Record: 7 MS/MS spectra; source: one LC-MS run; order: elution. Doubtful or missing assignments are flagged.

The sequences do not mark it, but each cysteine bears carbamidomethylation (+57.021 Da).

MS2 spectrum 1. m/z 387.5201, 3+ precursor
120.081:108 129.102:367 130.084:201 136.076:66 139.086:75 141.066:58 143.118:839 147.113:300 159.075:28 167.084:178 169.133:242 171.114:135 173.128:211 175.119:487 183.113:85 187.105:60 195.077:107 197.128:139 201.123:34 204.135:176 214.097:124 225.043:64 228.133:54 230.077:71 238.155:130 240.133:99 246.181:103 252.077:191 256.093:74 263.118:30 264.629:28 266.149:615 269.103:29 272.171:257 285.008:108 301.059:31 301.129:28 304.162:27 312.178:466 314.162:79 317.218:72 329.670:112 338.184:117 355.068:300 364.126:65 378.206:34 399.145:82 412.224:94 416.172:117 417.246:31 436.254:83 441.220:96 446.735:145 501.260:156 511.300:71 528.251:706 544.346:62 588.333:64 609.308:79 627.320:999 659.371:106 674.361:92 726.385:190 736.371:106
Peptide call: GIS(ph)PVVSEHR - very high
Protein: Ataxin-2 (ATXN2, Q99700)
Position in protein: 782-791
What each peak is:
143.118 → a2
169.133 → internal PV-CO
171.114 → b2
175.119 → y1
197.128 → internal PV
240.133 → b3-H3PO4
264.629 → y4++
312.178 → y2
314.162 → y5++
364.126 → internal S(ph)PV
412.224 → y7++
436.254 → b5-H3PO4
441.220 → y3
446.735 → y8-H3PO4++
528.251 → y4
609.308 → y5-H2O
627.320 → y5
726.385 → y6

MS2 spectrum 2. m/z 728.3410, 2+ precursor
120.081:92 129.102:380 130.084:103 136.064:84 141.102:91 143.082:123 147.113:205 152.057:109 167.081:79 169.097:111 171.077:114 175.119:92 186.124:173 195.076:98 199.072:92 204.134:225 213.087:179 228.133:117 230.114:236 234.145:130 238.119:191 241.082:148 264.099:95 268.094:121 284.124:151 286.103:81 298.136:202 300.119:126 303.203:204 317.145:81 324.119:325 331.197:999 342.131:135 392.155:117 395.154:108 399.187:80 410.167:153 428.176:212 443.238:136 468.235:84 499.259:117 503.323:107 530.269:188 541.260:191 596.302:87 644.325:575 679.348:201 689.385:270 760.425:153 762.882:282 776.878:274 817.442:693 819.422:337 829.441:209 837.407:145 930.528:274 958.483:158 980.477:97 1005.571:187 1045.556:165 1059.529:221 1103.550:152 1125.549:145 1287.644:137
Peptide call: AAST(ph)DLGAGETVVGK - moderate; else AAS(ph)TDLGAGETVVGK - very low
Protein: R3H domain-containing protein 1 (R3HDM1, Q15032)
Position in protein: 971-985
What each peak is (best match):
129.102 → y1-H2O
130.084 → y1-NH3
143.082 → b2
147.113 → y1
186.124 → y2-H2O
204.134 → y2
230.114 → b3
303.203 → y3
428.176 → b5-H3PO4
503.323 → y5
541.260 → b6-H3PO4
679.348 → prec-H3PO4++
689.385 → y7
760.425 → y8
817.442 → y9
930.528 → y10
1045.556 → y11

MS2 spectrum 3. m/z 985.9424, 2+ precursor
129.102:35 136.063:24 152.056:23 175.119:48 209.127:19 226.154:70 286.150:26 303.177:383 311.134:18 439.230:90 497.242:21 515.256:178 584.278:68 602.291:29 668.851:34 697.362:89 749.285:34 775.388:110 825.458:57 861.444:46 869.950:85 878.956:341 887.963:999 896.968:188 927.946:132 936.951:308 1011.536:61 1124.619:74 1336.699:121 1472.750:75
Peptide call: KPSGS(ph)PDLWKLS(ph)PDQR - moderate; else KPS(ph)GSPDLWKLS(ph)PDQR - very low
Protein: Chromosome alignment-maintaining phosphoprotein 1 (CHAMP1, Q96JM3)
Position in protein: 441-456
What each peak is (best match):
175.119 → y1
209.127 → b2-NH3
226.154 → b2
286.150 → y2-NH3
303.177 → y2
439.230 → b5-H3PO4
497.242 → y4-H2O
515.256 → y4
584.278 → y5-H3PO4
668.851 → y11-H3PO4++
697.362 → y6-H3PO4
749.285 → b7
825.458 → y7-H3PO4
936.951 → prec-H3PO4++
1011.536 → y8-H3PO4
1124.619 → y9-H3PO4
1336.699 → y11-H3PO4

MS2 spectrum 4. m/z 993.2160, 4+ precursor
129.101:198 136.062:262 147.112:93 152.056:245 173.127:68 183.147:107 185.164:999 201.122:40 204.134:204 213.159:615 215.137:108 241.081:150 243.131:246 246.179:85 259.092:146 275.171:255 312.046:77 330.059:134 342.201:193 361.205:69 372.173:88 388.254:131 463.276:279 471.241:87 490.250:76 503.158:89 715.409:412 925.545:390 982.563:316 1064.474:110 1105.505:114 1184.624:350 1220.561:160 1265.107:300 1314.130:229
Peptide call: VLEESSIENQDVSQERPHS(ph)NGELQDSGPLAQQLAGK - low; else VLEESSIENQDVS(ph)QERPHSNGELQDSGPLAQQLAGK - very low; else VLEESS(ph)IENQDVSQERPHSNGELQDSGPLAQQLAGK - very low; else VLEES(ph)SIENQDVSQERPHSNGELQDSGPLAQQLAGK - very low
Protein: Bridge-like lipid transfer protein family member 3A (BLTP3A, Q6BDS2)
Position in protein: 932-967
What each peak is (best match):
129.101 → y1-H2O
147.112 → y1
173.127 → internal SI-CO
185.164 → a2
201.122 → internal SI
204.134 → y2
213.159 → b2
215.137 → internal LE-CO
241.081 → internal EE-H2O
243.131 → internal LE
259.092 → internal EE
275.171 → y3
342.201 → b3
372.173 → internal LEE
388.254 → y4
463.276 → y9++
471.241 → b4
715.409 → y7
925.545 → y9
982.563 → y10
1184.624 → y12

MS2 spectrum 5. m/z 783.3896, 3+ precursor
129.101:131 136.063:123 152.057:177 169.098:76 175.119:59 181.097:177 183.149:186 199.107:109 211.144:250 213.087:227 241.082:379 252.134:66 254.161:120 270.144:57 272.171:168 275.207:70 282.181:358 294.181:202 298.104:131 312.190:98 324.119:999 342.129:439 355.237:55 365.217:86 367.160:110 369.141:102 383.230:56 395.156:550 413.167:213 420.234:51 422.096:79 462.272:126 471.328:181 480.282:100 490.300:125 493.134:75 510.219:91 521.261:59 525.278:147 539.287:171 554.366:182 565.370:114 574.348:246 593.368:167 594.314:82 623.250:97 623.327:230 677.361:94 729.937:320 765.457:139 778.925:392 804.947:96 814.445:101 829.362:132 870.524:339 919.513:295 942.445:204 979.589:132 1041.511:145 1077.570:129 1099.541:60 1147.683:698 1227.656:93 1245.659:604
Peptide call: (ac)-S(ph)ETAPLAPTIPAPAEKT(ph)PVKK - high
Protein: Histone H1.3 (H1-3, P16402)
Position in protein: 2-22
What each peak is:
129.101 → y1-H2O
169.098 → internal AP
181.097 → internal PT-H2O
183.149 → internal PL-CO
199.107 → internal PT
211.144 → internal PL
241.082 → b2-H3PO4
252.134 → internal TAP-H2O
270.144 → internal TAP
275.207 → y2
282.181 → internal APL
294.181 → internal PTI-H2O
312.190 → internal PTI
342.129 → b3-H3PO4
383.230 → internal TAPL
413.167 → b4-H3PO4
422.096 → b3-H2O
471.328 → y4
480.282 → internal PLAPT
490.300 → y9-H3PO4++
493.134 → b4-H2O
510.219 → b5-H3PO4
539.287 → y9++
554.366 → y5-H3PO4
574.348 → y11-H3PO4++
593.368 → internal PLAPTI
623.327 → y11++
729.937 → y14-H3PO4++
765.457 → y15-H3PO4++
778.925 → y14++
814.445 → y15++
870.524 → y17-H3PO4++
919.513 → y17++
979.589 → y9-H3PO4
1077.570 → y9
1147.683 → y11-H3PO4
1227.656 → y11-H2O
1245.659 → y11

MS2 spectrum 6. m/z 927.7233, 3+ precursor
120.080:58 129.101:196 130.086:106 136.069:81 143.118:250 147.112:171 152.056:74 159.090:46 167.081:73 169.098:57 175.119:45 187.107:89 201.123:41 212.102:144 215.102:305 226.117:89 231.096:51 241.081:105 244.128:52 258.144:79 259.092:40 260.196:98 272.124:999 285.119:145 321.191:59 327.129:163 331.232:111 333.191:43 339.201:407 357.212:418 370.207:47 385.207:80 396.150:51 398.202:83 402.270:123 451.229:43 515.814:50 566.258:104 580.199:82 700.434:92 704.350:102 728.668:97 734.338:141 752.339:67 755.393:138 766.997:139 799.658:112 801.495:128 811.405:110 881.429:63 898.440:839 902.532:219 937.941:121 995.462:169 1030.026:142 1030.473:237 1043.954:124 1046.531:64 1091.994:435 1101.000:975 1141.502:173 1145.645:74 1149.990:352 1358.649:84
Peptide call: VDGIPNDS(ph)S(ph)DSEMEDKTTANLAALK - moderate; else VDGIPNDSS(ph)DS(ph)EMEDKTTANLAALK - very low; else VDGIPNDS(ph)SDS(ph)EMEDKTTANLAALK - very low
Protein: 3'-5' RNA helicase YTHDC2 (YTHDC2, Q9H6S0)
Position in protein: 1082-1106
What each peak is (best match):
129.101 → y1-H2O
130.086 → y1-NH3
147.112 → y1
187.107 → a2
215.102 → b2
244.128 → a3
260.196 → y2
272.124 → b3
327.129 → internal PND
331.232 → y3
357.212 → a4
370.207 → internal ANLA
385.207 → b4
402.270 → y4
515.814 → y10++
700.434 → y7
811.405 → y15++
902.532 → y9
1145.645 → y11
1149.990 → y21-H3PO4++

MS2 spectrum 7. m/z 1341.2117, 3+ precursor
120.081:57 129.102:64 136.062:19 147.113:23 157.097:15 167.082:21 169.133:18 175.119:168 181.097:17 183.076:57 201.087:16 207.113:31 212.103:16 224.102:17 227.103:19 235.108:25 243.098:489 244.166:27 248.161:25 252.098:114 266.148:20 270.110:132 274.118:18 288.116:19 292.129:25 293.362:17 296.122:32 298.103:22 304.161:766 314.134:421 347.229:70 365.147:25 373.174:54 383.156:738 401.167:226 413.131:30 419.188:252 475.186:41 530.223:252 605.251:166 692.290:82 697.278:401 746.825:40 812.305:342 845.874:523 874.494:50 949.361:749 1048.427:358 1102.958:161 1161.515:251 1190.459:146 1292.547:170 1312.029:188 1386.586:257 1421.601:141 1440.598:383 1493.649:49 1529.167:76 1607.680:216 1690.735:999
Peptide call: (ac)-AEASFGSSS(ph)PVGSLSSEDHDFDPTAEMLVHDYDDER - moderate; else (ac)-AEASFGSS(ph)SPVGSLSSEDHDFDPTAEMLVHDYDDER - very low
Protein: Mesoderm induction early response protein 3 (MIER3, Q7Z3K6)
Position in protein: 2-37
What each peak is (best match):
120.081 → Imm-F
129.102 → internal VG-CO
157.097 → internal VG
175.119 → y1
183.076 → internal EA-H2O
201.087 → internal EA
207.113 → internal SF-CO
235.108 → internal SF
243.098 → b2
270.110 → internal EAS-H2O
274.118 → internal SFG-H2O
288.116 → internal EAS
292.129 → internal SFG
296.122 → b3-H2O
304.161 → y2
314.134 → b3
373.174 → a4
383.156 → b4-H2O
401.167 → b4
419.188 → y3
475.186 → y7++
530.223 → b5-H2O
605.251 → b6
692.290 → b7
697.278 → y5
746.825 → y12++
812.305 → y6
845.874 → y14++
949.361 → y7
1048.427 → y8
1102.958 → y18++
1161.515 → y9
1292.547 → y10
1312.029 → y22++
1421.601 → y11
1440.598 → y25++
1690.735 → y14

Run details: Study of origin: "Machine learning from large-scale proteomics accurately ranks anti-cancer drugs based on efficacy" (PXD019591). Material from Homo sapiens was analysed. Proteomic and phosphoproteomic profiling of a panel of AML, esophageal and hepatocellular carcinoma cell lines, each grown in three independent cultures, to train a machine learning model that ranks anti-cancer drugs by efficacy. Runs are basal profiles without drug treatment. Experimental condition: material: cancer cell line. Digestion protease: trypsin. The measurements were made on Q Exactive Plus.